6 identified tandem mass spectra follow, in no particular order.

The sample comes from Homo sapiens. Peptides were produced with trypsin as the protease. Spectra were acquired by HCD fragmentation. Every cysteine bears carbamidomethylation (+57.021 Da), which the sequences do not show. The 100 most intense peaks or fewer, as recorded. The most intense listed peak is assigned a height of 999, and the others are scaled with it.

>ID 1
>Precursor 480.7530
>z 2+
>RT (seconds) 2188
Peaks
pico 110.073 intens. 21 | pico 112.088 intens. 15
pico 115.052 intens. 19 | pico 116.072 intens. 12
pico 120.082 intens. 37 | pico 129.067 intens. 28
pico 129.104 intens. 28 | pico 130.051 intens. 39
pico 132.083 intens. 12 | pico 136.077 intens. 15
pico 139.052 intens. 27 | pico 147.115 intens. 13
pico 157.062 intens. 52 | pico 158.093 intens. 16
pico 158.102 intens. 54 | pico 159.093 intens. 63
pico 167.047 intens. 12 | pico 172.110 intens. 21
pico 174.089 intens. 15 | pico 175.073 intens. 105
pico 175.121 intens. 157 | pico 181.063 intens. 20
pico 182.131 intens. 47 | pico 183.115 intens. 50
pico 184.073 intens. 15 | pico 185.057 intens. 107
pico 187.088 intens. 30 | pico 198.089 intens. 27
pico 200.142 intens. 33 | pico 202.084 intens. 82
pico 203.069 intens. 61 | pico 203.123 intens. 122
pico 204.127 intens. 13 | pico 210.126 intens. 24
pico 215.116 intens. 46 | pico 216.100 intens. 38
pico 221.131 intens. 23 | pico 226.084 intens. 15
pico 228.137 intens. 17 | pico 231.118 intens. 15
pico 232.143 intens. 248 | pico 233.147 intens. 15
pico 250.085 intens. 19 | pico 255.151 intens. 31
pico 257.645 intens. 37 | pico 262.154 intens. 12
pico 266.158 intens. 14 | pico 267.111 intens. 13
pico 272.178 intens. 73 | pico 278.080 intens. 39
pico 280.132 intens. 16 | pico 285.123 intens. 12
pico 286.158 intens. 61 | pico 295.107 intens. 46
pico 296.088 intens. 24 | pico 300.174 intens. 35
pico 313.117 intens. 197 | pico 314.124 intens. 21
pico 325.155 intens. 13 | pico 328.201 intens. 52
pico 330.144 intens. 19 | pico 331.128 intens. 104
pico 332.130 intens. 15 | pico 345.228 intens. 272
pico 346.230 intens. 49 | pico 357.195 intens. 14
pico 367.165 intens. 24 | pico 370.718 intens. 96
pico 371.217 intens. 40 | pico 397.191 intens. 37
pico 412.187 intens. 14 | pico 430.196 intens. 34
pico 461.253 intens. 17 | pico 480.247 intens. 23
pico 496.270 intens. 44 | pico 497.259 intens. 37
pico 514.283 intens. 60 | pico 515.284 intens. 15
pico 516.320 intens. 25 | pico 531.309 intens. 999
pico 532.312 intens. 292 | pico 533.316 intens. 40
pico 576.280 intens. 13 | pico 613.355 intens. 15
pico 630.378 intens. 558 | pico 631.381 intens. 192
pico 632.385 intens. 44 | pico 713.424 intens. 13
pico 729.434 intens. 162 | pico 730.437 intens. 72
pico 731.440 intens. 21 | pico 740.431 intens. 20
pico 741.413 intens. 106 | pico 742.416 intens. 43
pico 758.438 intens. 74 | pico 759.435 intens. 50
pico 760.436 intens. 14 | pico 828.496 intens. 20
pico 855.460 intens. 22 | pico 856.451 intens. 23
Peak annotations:
  175.121 y1+ +R
  232.143 y2+ +G
  345.228 y3+ +L
  531.309 y4+ +W
  266.158 y4++
  630.378 y5+ +V
  758.438 y6+ +Q
  203.069 b2+ +N(deam)S
  331.128 b3+ +Q
  430.196 b4+ +V
  158.093 y1-NH3+
  215.116 y2-NH3+
  328.201 y3-NH3+
  514.283 y4-NH3+
  257.645 y4-NH3++
  613.355 y5-NH3+
  741.413 y6-NH3+
  185.057 b2-H2O+
  313.117 b3-H2O+
  412.187 b4-H2O+
  175.073 a2+
  198.089 SQ-H2O internal
  200.142 QV-CO internal
  216.100 SQ internal
  228.137 QV internal
  272.178 WL-CO internal
  286.158 VW internal
  300.174 WL internal
  357.195 WLG internal
  112.088 Imm-R-NH3
  159.093 Imm-W
  233.147 y2+ isotope
  314.124 b3-H2O+ isotope
  332.130 b3+ isotope
  346.230 y3+ isotope
  515.284 y4-NH3+ isotope
  532.312 y4+ isotope
  533.316 y4+ 2nd isotope
  631.381 y5+ isotope
  632.385 y5+ 2nd isotope
  742.416 y6-NH3+ isotope
  759.435 y6+ isotope
  760.436 y6+ 2nd isotope
Suggested sequence: N(deam)SQVWLGR
Probability correct: 0.99

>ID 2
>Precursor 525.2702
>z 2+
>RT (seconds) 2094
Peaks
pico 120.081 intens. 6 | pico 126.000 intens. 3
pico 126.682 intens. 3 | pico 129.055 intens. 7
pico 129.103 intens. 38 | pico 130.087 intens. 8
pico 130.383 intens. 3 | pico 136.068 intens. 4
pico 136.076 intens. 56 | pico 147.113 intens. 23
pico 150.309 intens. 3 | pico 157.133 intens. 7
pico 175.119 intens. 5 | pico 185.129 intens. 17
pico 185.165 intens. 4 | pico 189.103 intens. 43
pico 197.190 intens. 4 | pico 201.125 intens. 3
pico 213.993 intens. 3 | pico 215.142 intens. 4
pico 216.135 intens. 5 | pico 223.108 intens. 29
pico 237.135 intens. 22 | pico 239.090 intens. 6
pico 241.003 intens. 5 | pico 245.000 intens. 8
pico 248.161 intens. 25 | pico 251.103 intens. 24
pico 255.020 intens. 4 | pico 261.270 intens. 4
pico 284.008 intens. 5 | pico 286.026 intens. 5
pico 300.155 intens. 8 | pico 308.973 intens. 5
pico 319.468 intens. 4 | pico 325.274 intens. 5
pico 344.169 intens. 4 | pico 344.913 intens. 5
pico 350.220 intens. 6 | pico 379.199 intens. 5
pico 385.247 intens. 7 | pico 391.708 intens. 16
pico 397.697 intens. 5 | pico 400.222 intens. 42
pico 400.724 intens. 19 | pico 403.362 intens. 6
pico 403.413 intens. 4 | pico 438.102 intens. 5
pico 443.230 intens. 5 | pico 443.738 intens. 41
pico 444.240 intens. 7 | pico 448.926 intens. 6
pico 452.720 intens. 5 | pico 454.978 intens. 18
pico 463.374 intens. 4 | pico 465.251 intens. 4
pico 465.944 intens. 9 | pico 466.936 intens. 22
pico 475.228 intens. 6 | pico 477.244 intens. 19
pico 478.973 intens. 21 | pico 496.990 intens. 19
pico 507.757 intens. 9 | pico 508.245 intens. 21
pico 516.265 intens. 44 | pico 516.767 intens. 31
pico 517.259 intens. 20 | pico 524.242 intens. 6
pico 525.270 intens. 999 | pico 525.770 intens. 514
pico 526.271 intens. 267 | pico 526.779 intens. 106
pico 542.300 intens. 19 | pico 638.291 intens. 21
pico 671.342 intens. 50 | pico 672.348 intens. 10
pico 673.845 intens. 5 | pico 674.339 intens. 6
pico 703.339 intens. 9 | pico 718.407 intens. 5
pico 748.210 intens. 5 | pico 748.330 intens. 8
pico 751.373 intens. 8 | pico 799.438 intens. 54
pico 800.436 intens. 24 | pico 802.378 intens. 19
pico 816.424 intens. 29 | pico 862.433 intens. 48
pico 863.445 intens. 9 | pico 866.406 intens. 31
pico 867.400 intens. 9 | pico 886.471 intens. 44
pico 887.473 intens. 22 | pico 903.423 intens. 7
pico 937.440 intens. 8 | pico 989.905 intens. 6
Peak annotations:
  147.113 y1+ +K
  248.161 y2+ +T
  542.300 y4+ +FF
  671.342 y5+ +E
  799.438 y6+ +K
  400.222 y6++
  886.471 y7+ +S
  443.738 y7++
  251.103 b2+ +YS
  379.199 b3+ +K
  508.245 b4+ +E
  802.378 b6+ +FF
  903.423 b7+ +T
  129.103 y1-H2O+
  130.087 y1-NH3+
  391.708 y6-NH3++
  223.108 a2+
  516.265 p-H2O++
  525.270 p++
  216.135 SK internal
  120.081 Imm-F
  136.076 Imm-Y
  400.724 y6++ isotope
  444.240 y7++ isotope
  516.767 p-H2O++ isotope
  525.770 p++ isotope
  526.271 p++ 2nd isotope
  672.348 y5+ isotope
  800.436 y6+ isotope
  887.473 y7+ isotope
Suggested sequence: YSKEFFTK
Probability correct: 0.99

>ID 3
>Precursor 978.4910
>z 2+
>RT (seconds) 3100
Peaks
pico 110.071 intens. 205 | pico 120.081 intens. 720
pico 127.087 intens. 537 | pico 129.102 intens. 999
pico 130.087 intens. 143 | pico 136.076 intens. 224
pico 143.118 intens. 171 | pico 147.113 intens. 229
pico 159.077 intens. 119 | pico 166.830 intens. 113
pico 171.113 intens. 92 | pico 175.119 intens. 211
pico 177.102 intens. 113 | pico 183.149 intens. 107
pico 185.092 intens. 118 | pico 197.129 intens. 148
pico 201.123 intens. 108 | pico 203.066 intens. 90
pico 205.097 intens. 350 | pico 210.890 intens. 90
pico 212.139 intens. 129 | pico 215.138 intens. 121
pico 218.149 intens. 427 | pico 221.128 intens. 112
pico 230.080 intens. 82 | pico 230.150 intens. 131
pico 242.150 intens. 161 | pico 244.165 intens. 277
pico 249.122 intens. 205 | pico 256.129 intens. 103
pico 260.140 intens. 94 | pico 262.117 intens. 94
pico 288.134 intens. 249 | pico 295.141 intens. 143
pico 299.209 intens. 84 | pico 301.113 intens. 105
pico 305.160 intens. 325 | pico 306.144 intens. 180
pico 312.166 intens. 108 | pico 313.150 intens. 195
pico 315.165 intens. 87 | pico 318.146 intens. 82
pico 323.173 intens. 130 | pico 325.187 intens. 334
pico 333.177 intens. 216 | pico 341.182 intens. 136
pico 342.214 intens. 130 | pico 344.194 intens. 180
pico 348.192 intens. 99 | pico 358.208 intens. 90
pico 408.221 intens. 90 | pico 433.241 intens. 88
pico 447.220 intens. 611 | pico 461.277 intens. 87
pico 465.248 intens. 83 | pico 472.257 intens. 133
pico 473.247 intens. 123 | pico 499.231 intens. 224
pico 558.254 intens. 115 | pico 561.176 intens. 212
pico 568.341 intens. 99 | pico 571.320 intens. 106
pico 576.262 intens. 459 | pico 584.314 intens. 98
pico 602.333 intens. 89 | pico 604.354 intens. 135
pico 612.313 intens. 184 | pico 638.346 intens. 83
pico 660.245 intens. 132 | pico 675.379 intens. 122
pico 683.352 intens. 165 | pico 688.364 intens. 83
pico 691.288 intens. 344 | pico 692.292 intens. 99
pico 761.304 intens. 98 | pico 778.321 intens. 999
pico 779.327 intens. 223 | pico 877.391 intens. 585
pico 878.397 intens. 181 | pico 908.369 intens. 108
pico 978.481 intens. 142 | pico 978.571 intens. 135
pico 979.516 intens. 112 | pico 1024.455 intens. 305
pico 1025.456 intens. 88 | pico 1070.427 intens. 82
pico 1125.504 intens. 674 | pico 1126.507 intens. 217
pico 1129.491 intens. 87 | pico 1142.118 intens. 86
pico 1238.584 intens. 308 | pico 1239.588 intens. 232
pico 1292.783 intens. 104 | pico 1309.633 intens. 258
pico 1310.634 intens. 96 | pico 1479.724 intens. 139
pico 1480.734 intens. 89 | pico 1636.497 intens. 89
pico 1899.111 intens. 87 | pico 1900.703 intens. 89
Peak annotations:
  147.113 y1+ +K
  218.149 y2+ +A
  333.177 y3+ +D
  447.220 y4+ +N
  576.262 y5+ +E
  691.288 y6+ +D
  778.321 y7+ +S
  877.391 y8+ +V
  1024.455 y9+ +F
  1125.504 y10+ +T
  1238.584 y11+ +I
  1309.633 y12+ +A
  1479.724 y14+ +GL
  205.097 b2+ +FG
  306.144 b3+ +T
  129.102 y1-H2O+
  130.087 y1-NH3+
  201.123 y2-NH3+
  315.165 y3-H2O+
  558.254 y5-H2O+
  288.134 b3-H2O+
  177.102 a2+
  978.481 p++
  143.118 GL-CO internal
  159.077 GT internal
  171.113 GL internal
  197.129 IT-H2O internal
  203.066 SD internal
  215.138 IT internal
  221.128 TF-CO internal
  242.150 GLA internal
  249.122 TF internal
  301.113 NDA internal
  342.214 K(carb)GL internal
  348.192 TFV internal
  433.241 AITF internal
  461.277 ITFV internal
  120.081 Imm-F
  692.292 y6+ isotope
  779.327 y7+ isotope
  878.397 y8+ isotope
  1025.456 y9+ isotope
  1126.507 y10+ isotope
  1239.588 y11+ isotope
  1310.634 y12+ isotope
  1480.734 y14+ isotope
Suggested sequence: FGTK(carb)GLAITFVSDENDAK
Probability correct: 0.99

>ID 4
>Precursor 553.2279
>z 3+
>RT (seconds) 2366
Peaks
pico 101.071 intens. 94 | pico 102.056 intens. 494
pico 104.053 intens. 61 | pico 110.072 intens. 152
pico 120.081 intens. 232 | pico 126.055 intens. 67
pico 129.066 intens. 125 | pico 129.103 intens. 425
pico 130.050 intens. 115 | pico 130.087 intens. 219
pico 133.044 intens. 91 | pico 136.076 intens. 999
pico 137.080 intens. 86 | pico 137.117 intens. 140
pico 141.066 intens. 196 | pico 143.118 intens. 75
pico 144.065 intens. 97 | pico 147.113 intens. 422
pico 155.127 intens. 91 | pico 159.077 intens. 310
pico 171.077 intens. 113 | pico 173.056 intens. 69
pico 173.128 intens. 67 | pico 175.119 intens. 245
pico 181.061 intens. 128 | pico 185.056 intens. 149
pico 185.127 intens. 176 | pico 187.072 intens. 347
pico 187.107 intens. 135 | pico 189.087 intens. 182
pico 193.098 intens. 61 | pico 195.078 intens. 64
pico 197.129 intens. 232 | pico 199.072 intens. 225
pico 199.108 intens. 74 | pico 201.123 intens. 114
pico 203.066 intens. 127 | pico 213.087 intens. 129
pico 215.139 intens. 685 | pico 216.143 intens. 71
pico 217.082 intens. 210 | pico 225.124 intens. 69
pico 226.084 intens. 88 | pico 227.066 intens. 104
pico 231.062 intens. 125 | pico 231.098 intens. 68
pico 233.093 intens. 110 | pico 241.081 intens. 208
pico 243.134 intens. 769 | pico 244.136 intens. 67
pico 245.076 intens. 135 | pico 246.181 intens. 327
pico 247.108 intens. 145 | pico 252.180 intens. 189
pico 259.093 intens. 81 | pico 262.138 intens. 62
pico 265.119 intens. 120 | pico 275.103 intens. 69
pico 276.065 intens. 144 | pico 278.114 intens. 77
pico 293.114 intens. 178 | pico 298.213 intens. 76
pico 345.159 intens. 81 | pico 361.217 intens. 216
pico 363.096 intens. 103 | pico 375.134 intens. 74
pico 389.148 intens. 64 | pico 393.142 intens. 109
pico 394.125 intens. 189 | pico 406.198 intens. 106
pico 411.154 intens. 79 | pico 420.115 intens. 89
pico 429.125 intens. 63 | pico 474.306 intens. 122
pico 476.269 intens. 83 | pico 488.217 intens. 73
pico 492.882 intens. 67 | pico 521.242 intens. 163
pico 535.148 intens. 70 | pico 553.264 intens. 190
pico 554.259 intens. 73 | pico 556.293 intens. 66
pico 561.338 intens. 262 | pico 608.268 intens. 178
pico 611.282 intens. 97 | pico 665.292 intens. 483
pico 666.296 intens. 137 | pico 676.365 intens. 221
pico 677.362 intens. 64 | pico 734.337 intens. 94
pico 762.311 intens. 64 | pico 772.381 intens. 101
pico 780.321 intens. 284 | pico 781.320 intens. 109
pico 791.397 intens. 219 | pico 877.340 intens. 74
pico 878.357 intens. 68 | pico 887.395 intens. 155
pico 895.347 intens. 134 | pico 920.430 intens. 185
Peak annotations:
  147.113 y1+ +K
  246.181 y2+ +V
  521.242 y4+ +CD
  608.268 y5+ +S
  665.292 y6+ +G
  780.321 y7+ +D
  895.347 y8+ +N(deam)
  243.134 b2+ +IE
  406.198 b3+ +Y
  878.357 b7+
  129.103 y1-H2O+
  130.087 y1-NH3+
  762.311 y7-H2O+
  877.340 y8-H2O+
  225.124 b2-H2O+
  215.139 a2+
  363.096 SCD internal
  375.134 CDV internal
  393.142 YND internal
  101.071 Imm-Q
  102.056 Imm-E
  133.044 Imm-C(cam)
  136.076 Imm-Y
  137.080 Imm-Y isotope
  216.143 a2+ isotope
  244.136 b2+ isotope
  666.296 y6+ isotope
  781.320 y7+ isotope
Suggested sequence: IEYNDQN(deam)DGSCDVK
Probability correct: 0.90
Competing matches: IEYN(deam)DQNDGSCDVK, 0.05
The site of the modification is ambiguous.

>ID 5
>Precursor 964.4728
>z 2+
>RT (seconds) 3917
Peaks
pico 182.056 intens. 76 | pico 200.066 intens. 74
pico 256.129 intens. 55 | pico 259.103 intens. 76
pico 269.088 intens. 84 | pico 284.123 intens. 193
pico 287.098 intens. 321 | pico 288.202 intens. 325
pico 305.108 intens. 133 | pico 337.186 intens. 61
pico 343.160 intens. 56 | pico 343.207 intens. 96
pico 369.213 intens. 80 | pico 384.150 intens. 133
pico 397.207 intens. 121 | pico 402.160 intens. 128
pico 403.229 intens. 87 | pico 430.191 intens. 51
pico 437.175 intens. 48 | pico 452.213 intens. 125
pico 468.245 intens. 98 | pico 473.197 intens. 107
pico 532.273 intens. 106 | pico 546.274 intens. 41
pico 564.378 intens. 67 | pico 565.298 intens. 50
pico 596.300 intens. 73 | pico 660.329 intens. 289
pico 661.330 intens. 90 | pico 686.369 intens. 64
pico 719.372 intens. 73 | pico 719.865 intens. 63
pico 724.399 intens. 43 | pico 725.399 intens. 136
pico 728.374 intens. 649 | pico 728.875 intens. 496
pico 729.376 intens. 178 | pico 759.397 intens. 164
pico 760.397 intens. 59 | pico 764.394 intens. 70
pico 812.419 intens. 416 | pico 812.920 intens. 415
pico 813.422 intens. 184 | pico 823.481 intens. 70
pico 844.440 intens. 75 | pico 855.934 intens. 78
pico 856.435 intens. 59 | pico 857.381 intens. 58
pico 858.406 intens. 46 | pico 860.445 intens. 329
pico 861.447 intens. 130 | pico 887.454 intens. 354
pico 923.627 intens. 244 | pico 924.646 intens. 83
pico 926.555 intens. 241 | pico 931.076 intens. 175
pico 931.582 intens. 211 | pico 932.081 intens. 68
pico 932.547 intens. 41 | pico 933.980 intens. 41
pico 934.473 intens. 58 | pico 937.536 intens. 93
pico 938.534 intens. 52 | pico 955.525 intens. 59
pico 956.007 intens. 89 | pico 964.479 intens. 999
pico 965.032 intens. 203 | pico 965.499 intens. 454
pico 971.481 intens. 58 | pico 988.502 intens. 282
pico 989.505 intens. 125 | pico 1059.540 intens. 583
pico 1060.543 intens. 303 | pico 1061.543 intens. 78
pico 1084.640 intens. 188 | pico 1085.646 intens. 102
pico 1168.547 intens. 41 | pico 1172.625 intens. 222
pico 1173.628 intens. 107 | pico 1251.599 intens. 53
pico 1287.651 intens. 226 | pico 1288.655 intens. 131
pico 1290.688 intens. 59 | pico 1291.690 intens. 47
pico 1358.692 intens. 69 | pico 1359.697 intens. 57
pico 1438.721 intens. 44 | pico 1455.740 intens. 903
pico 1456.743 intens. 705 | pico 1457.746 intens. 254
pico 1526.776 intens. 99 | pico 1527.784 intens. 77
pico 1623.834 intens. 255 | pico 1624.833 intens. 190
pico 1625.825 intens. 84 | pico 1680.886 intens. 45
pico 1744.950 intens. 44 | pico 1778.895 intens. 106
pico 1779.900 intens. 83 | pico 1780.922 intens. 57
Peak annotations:
  288.202 y2+ +LR
  403.229 y3+ +D
  532.273 y4+ +E
  660.329 y5+ +Q
  759.397 y6+ +V
  860.445 y7+ +T
  988.502 y8+ +Q
  1059.540 y9+ +A
  1172.625 y10+ +I
  1287.651 y11+ +D
  1358.692 y12+ +A
  1455.740 y13+ +P
  728.374 y13++
  1526.776 y14+ +A
  1623.834 y15+ +P
  812.419 y15++
  855.934 y16++ +S
  305.108 b3+ +(carb)-SSS
  402.160 b4+ +P
  473.197 b5+ +A
  971.481 y8-NH3+
  1438.721 y13-NH3+
  719.372 y13-H2O++
  200.066 b2-H2O+
  287.098 b3-H2O+
  384.150 b4-H2O+
  256.129 SPA internal
  284.123 PAD internal
  337.186 PAPA internal
  343.160 SSPA internal
  397.207 PADI internal
  452.213 PAPAD internal
  468.245 PADIA internal
  565.298 PAPADI internal
  596.300 PADIAQ internal
  661.330 y5+ isotope
  728.875 y13++ isotope
  729.376 y13++ 2nd isotope
  760.397 y6+ isotope
  812.920 y15++ isotope
  813.422 y15++ 2nd isotope
  856.435 y16++ isotope
  861.447 y7+ isotope
  989.505 y8+ isotope
  1060.543 y9+ isotope
  1061.543 y9+ 2nd isotope
  1173.628 y10+ isotope
  1288.655 y11+ isotope
  1359.697 y12+ isotope
  1456.743 y13+ isotope
  1457.746 y13+ 2nd isotope
  1527.784 y14+ isotope
  1624.833 y15+ isotope
  1625.825 y15+ 2nd isotope
Suggested sequence: (carb)-SSSPAPADIAQTVQEDLR
Probability correct: 0.99

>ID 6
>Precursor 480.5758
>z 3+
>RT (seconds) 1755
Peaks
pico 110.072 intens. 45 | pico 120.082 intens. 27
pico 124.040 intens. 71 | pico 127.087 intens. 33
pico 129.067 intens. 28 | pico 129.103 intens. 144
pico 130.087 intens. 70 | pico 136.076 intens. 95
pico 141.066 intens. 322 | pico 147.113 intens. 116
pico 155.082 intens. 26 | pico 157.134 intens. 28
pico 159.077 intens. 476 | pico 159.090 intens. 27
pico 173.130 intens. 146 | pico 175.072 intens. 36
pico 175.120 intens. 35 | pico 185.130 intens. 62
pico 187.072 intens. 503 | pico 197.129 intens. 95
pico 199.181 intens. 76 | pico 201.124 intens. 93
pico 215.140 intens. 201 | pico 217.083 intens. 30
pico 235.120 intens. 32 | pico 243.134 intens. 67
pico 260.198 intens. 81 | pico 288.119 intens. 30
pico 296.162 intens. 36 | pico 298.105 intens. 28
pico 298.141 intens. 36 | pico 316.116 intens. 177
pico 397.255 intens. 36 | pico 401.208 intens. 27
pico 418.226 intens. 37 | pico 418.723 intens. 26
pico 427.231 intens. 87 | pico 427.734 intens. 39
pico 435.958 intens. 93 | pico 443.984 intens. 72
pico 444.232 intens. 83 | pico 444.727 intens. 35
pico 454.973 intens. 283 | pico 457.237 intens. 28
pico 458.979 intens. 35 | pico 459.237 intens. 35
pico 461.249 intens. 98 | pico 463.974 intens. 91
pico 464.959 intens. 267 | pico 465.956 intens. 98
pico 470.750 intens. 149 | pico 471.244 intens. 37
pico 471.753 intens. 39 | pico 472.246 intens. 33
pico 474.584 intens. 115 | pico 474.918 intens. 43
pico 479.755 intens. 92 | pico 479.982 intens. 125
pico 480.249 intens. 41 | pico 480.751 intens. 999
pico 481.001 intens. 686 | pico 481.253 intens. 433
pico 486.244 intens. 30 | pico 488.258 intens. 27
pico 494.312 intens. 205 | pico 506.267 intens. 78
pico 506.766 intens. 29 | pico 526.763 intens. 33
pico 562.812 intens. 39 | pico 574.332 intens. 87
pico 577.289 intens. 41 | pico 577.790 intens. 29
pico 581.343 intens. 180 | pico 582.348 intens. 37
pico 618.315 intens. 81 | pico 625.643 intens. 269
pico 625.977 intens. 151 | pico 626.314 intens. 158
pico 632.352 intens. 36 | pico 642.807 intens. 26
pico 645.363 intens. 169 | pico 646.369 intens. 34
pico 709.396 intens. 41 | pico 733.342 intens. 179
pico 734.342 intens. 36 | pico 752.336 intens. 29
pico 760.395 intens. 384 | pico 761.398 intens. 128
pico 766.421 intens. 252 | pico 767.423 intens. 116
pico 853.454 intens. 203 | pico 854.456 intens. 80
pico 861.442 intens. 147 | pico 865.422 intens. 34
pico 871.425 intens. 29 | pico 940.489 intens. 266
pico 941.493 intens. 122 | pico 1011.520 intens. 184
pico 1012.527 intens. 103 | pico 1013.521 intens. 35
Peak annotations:
  147.113 y1+ +K
  260.198 y2+ +I
  397.255 y3+ +H
  494.312 y4+ +P
  581.343 y5+ +S
  709.396 y6+ +Q
  766.421 y7+ +G
  853.454 y8+ +S
  427.231 y8++
  940.489 y9+ +S
  470.750 y9++
  1011.520 y10+ +A
  506.267 y10++
  562.812 y11++ +I
  187.072 b2+ +GE
  316.116 b3+ +E
  129.103 y1-H2O+
  130.087 y1-NH3+
  418.226 y8-H2O++
  418.723 y8-NH3++
  618.315 y12-H2O++
  298.105 b3-H2O+
  159.077 a2+
  288.119 a3+
  157.134 IA-CO internal
  175.072 SS internal
  185.130 IA internal
  215.140 EI-CO internal
  235.120 PH internal
  243.134 EI internal
  401.208 EIAS internal
  110.072 Imm-H
  427.734 y8++ isotope
  506.766 y10++ isotope
  582.348 y5+ isotope
  767.423 y7+ isotope
  854.456 y8+ isotope
  941.493 y9+ isotope
  1012.527 y10+ isotope
  1013.521 y10+ 2nd isotope
Suggested sequence: GEEIASSGQSPHIK
Probability correct: 0.99